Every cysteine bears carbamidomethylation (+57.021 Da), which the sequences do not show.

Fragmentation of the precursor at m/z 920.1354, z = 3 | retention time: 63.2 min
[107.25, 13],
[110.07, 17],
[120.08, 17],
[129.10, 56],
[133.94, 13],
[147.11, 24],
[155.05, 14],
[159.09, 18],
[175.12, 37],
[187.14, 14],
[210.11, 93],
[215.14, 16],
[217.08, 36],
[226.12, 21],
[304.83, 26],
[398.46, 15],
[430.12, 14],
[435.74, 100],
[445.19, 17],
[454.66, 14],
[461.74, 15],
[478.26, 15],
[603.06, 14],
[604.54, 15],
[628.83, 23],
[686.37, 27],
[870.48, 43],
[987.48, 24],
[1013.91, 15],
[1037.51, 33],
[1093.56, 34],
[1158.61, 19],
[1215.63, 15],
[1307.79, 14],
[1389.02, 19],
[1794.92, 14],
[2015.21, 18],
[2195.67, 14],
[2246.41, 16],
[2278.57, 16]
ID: TDLDKLVIEMETNGTIDPEEAIRR
Reliability: 0.90
Chemical formula: C116H196N32O43S
Calculated monoisotopic mass: 2757.3855 Da
Precursor mass error: -0.4 ppm
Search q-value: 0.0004
From protein: DNA-directed RNA polymerase subunit alpha (rpoA, P0A7Z6)
Position in protein: 196-219
Precursor neutral mass: 2757.384 Da
Labelled peaks: y1 = 175.12, y7 = 870.48, y7²⁺ = 435.74, y11²⁺ = 628.83, y17²⁺ = 987.48, y19²⁺ = 1093.56, b2 = 217.08, b4 = 445.19, b6 = 686.37, b10 = 1158.61

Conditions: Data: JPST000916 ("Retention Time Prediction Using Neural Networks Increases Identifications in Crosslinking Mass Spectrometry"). The sample was sourced from Escherichia coli. Conditions of this sample: strain: K-12 BW25113; material: cell lysate (soluble high molecular weight proteome); treatment: crosslinked with disuccinimidyl suberate; extract: SEC fractions pooled, SCX and hSAX fractionation; fraction: SCX 18, hSAX 10. Protease used: trypsin. Instrument of acquisition: Q Exactive.